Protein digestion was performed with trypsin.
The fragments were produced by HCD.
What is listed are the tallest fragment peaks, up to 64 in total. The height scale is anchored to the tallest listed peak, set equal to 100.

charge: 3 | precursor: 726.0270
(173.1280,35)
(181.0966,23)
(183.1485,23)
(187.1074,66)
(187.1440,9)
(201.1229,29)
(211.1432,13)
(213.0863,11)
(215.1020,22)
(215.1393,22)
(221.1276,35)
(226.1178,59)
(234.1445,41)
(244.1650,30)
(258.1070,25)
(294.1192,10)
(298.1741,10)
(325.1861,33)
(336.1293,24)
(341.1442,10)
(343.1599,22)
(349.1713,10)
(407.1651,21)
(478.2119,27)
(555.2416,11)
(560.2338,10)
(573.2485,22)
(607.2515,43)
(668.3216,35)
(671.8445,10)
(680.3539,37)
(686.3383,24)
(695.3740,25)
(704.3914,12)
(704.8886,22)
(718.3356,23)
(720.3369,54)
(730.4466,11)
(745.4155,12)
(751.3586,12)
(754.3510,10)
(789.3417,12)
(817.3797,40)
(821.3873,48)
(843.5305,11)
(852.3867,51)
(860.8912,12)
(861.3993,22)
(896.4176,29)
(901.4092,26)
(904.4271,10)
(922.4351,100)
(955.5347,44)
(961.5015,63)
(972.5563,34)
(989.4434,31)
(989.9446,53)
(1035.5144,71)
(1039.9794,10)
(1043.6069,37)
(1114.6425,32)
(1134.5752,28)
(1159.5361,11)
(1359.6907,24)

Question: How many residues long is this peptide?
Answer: Residues: 19.

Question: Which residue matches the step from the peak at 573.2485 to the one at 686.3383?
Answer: That is a gap of 113.0898, so it matches leucine or isoleucine (L/I) (residue mass 113.0841).

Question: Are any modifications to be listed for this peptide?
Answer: No modification to report.

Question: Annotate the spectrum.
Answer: 234.1445: y2 +SK; 349.1713: y3 +D; 478.2119: y4 +E; 607.2515: y5 +E; 720.3369: y6 +L; 821.3873: y7 +T; 922.4351: y8 +T; 1035.5144: y9 +L; 1134.5752: y10 +V; 1359.6907: y12 +PQ; 680.3539: y12++; 215.1020: b2 +DV; 343.1599: b3 +Q; 573.2485: b5 +ET; 686.3383: b6 +L; 817.3797: b7 +M; 904.4271: y8-H2O; 671.8445: y12-NH3++; 555.2416: b5-H2O; 668.3216: b6-H2O; 896.4176: b8-H2O; 187.1074: a2; 187.1440: int TL-CO; 215.1393: int TL; 226.1178: int PQ; 258.1070: int QE; 325.1861: int PQV

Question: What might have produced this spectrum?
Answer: DVQETLMPQVLTTLEEDSK
Assignment confidence: 0.99

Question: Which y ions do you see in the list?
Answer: y2, y3, y4, y5, y6, y7, y8, y9, y10 and y12.

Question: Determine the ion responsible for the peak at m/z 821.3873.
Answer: For m/z 821.3873, the assignment is y7: the last 7 residues (TLEEDSK), charge 1+.